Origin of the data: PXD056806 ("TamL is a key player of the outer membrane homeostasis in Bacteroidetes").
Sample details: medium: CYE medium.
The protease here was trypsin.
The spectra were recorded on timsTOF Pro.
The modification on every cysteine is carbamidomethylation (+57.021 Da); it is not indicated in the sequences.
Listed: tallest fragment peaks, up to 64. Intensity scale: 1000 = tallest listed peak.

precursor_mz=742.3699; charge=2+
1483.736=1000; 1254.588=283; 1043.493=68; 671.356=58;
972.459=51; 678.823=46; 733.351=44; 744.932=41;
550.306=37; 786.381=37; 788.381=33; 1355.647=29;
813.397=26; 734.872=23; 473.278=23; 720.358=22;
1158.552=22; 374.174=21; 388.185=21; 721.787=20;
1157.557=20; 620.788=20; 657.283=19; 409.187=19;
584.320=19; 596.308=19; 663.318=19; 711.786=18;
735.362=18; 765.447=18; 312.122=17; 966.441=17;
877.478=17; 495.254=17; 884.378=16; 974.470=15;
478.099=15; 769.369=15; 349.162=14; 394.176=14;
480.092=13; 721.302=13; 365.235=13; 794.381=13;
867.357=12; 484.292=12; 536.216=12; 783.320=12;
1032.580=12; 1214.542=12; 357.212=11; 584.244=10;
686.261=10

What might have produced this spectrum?
KTPNAWDSFYVR
How sure: 99%

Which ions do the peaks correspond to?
{"1483.74": "precursor", "1254.59": "y10", "1043.49": "y8", "671.36": "y5", "972.46": "y7", "733.35": "precursor-H2O++", "786.38": "y6", "1355.65": "y11", "813.40": "b7", "1158.55": "y9 iso1", "1157.56": "y9", "584.32": "y4", "495.25": "b5-NH3", "536.22": "internal WDSF"}

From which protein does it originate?
Alpha-2-macroglobulin domain protein (SAMN05444388_101405, A0A1M5GGP9), residues 1180 to 1191; number of other genes with the same peptide: 1.

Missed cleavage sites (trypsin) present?
1, after K1.

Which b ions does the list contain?
b7.